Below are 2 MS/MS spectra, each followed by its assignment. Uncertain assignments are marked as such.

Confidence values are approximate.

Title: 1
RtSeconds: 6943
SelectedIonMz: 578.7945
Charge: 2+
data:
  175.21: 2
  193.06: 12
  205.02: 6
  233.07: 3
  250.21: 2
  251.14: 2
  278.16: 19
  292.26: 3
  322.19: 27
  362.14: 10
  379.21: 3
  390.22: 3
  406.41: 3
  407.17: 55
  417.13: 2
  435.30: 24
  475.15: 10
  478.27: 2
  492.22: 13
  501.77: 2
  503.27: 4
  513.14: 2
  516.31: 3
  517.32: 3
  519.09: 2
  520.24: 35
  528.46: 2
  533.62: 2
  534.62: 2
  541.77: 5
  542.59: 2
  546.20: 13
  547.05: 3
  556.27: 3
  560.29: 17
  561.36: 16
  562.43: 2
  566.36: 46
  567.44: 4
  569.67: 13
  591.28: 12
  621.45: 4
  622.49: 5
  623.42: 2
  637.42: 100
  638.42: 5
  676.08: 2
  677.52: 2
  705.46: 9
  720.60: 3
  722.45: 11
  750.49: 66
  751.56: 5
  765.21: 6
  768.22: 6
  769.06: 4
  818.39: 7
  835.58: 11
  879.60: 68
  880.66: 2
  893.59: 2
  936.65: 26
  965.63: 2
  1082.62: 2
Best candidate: [Carbamidomethyl]-YGEIAMIFR, 80%
Interpreted peaks:
ion	m/z
y1	175.21
a1	193.06
a2	250.21
b2	278.16
y2	322.19
a3	379.21
b3-NH3	390.22
b3	407.17
y3	435.30
b4-NH3	503.27
b4	520.24
y4	566.36
y4 iso1	567.44
parent-H2O^2+	569.67
b5	591.28
y5	637.42
y5 iso1	638.42
b6	722.45
y6	750.49
y6 iso1	751.56
b7-NH3	818.39
b7	835.58
y7	879.60
y7 iso1	880.66
y8	936.65

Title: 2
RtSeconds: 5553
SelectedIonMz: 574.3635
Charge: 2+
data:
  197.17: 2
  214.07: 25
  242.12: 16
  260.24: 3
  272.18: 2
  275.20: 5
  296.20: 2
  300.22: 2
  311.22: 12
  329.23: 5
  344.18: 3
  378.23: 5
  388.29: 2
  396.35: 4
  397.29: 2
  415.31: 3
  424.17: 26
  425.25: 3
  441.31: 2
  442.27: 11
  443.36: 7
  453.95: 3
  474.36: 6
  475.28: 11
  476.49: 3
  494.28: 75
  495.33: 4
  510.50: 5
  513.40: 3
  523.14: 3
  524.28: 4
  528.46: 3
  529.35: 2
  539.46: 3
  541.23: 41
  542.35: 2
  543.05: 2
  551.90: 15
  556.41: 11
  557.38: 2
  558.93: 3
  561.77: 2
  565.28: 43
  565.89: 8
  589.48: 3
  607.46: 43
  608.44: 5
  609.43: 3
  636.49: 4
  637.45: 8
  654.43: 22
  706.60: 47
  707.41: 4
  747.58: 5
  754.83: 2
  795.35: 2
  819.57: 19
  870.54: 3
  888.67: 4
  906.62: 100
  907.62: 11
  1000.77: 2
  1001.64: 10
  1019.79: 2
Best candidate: [Carbamidomethyl]-ALSLVLPHLK, 75%
Interpreted peaks:
ion	m/z
a2	214.07
b2	242.12
y2	260.24
b3-H2O	311.22
b3	329.23
y3	397.29
b4-H2O	424.17
b4	442.27
y8^2+	453.95
y4	494.28
y4 iso1	495.33
a5	513.40
b5	541.23
b5 iso1	542.35
parent-H2O^2+	565.28
y5	607.46
y5 iso1	608.44
b6-H2O	636.49
b6-NH3	637.45
b6	654.43
y6	706.60
y6 iso1	707.41
y7	819.57
b8-H2O	870.54
y8	906.62
y8 iso1	907.62
b9	1001.64

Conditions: Taxonomy: Bacillus subtilis subsp. subtilis str. 168. Sample conditions: strain: 168 trp+; material: cells; extract: trypsin digest; method: LTQ Orbitrap Elite, CID. Digestion of the proteins employed trypsin. Fragment ions were generated by CID. Expect fragment mass errors of up to 0.5 m/z.